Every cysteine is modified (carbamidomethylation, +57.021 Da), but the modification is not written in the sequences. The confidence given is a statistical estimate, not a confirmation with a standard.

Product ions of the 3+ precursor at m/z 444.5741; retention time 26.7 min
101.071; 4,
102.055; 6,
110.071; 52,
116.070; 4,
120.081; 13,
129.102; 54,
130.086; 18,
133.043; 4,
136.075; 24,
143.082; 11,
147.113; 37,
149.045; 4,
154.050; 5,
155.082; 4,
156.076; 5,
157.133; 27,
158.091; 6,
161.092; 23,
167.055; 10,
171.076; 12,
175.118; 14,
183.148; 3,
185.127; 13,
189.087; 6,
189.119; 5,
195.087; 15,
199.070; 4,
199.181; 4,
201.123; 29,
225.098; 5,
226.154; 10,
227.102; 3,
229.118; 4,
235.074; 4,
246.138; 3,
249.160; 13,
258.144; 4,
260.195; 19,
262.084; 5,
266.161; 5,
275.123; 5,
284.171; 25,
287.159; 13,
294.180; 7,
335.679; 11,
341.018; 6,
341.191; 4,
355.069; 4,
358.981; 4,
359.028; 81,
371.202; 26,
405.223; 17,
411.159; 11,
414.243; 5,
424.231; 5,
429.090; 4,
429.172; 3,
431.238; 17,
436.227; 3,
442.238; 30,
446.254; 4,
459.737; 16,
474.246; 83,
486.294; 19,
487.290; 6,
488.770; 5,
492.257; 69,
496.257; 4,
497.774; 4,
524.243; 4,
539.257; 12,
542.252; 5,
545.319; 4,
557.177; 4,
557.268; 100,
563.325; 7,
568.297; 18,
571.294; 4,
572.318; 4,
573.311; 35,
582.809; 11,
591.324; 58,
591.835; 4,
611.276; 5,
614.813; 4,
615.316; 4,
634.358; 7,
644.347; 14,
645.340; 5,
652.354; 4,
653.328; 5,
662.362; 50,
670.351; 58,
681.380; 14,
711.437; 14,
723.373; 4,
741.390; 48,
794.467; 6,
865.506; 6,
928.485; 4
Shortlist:
* HGPISVAIDASHK (secure, 99%)
Explained intensity: 63%
Backbone bonds with an ion: 10 of 12
Taxon: Nasonia vitripennis
Stretches of unproven order: H1-G2, P3-I4
Labelled peaks: 110.071 immonium H | 129.102 y1-H2O | 130.086 y1-NH3 | 147.113 y1 | 155.082 internal-GP | 157.133 internal-AI-CO | 185.127 internal-AI | 195.087 b2 | 201.123 internal-IS | 225.098 internal-SH | 229.118 internal-ID | 258.144 internal-SVA | 266.161 y2-H2O | 284.171 y2 | 287.159 b6-H2O++ | 335.679 y6++ | 371.202 y3 | 405.223 b4 | 411.159 internal-DASH | 424.231 y4-H2O | 442.238 y4 | 474.246 b5-H2O | 492.257 b5 | 539.257 y5-H2O | 557.268 y5 | 563.325 a6 | 573.311 b6-H2O | 591.324 b6 | 644.347 b7-H2O | 653.328 y6-NH3 | 662.362 b7 | 670.351 y6 | 723.373 y7-H2O | 741.390 y7

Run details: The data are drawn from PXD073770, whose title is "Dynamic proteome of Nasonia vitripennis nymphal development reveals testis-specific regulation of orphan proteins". Taxonomy: Nasonia vitripennis. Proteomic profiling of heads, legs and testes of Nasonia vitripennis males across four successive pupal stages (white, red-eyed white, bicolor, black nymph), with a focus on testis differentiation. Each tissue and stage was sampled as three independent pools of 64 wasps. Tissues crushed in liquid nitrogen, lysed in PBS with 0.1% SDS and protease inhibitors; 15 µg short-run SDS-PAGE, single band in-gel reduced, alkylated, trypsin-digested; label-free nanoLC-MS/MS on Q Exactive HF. For digestion, trypsin was used. Acquired on Q Exactive HF.